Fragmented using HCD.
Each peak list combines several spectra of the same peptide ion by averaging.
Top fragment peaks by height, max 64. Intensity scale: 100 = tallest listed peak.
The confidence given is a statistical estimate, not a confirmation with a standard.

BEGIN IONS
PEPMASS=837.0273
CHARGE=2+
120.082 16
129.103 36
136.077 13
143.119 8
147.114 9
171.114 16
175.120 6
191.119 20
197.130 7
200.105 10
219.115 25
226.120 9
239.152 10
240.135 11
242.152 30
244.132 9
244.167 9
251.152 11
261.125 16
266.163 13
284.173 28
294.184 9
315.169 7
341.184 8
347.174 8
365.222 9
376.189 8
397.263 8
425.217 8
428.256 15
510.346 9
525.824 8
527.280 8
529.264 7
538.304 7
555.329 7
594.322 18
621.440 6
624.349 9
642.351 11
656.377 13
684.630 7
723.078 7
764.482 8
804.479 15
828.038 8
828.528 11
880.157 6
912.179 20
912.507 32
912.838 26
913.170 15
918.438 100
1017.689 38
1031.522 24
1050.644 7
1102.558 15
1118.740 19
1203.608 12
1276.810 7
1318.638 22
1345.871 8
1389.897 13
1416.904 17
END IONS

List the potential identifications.
1) KQANLTPLLAILLHK (confident, 99%)

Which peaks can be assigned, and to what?
- 129.103: y(1)-H2O
- 147.114: y(1)
- 239.152: b(2)-H2O
- 240.135: b(2)-NH3
- 266.163: y(2)-H2O
- 284.173: y(2)
- 397.263: y(3)
- 425.217: b(4)-NH3
- 510.346: y(4)
- 525.824: b(10)++
- 538.304: b(5)-NH3
- 555.329: b(5)
- 621.440: int. PLLAIL
- 656.377: b(6)
- 764.482: y(14)-NH3++
- 828.038: precursor-H2O++
- 828.528: precursor-NH3++
- 1017.689: y(9)
- 1050.644: b(10)
- 1118.740: y(10)
- 1276.810: b(12)
- 1345.871: y(12)
- 1389.897: b(13)
- 1416.904: y(13)

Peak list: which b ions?
b5, b6, b10, b12 and b13.

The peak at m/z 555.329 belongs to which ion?
m/z 555.329 represents b(5), namely the first 5 residues (KQANL), charge 1+.

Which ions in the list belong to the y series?
y1, y2, y3, y4, y9, y10, y12 and y13.

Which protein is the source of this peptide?
Uncharacterized protein YbiB (ybiB, P30177), residues 93 to 107.